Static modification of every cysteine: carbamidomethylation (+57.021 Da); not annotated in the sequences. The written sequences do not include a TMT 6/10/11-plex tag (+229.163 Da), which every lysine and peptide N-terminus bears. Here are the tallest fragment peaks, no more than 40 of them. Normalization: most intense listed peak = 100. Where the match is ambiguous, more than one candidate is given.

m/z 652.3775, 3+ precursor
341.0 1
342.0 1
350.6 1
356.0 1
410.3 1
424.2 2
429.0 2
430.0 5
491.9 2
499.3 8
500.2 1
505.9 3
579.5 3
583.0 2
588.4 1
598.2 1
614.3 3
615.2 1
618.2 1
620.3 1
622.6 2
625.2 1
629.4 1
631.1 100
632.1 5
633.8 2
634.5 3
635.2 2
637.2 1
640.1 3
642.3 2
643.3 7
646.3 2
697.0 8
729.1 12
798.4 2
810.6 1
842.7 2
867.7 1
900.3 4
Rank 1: no confident match

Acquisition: The material is from Saccharomyces cerevisiae. The sample: run type: fraction series; method: TMT 2-plex, multinotch SPS-MS3, Orbitrap Fusion; fraction: super-fraction 10. Low-resolution MS/MS; allow 0.5 m/z on fragment masses.